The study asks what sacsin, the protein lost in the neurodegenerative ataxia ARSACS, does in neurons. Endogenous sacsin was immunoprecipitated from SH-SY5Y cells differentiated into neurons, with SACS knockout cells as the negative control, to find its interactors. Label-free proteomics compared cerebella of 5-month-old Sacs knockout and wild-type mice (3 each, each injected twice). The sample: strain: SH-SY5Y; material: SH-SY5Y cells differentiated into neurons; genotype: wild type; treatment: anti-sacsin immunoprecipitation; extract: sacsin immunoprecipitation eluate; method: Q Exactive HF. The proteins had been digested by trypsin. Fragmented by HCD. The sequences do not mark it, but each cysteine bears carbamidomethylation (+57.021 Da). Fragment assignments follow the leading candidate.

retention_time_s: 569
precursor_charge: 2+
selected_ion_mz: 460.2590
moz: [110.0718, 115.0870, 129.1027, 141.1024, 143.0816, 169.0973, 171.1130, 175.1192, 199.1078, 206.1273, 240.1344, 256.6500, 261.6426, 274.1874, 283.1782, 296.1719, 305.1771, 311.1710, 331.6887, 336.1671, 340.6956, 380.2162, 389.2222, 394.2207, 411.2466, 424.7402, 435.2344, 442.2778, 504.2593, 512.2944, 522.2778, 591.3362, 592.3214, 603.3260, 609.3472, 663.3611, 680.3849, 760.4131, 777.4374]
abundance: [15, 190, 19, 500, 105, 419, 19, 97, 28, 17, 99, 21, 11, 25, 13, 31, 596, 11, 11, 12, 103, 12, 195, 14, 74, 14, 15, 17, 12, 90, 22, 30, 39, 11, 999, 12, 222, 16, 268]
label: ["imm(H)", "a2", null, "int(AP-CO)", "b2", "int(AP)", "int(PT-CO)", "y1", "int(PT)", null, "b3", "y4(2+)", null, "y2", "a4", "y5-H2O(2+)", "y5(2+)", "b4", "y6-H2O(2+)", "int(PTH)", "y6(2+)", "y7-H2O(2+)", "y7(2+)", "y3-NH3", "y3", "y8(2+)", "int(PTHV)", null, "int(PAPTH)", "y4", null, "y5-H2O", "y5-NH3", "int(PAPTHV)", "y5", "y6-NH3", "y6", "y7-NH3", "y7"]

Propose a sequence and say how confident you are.
1) AAPAPTHVR, 99%

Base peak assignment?
Peak at m/z 609.3472, assigned y5: the last 5 residues (PTHVR), charge 1+.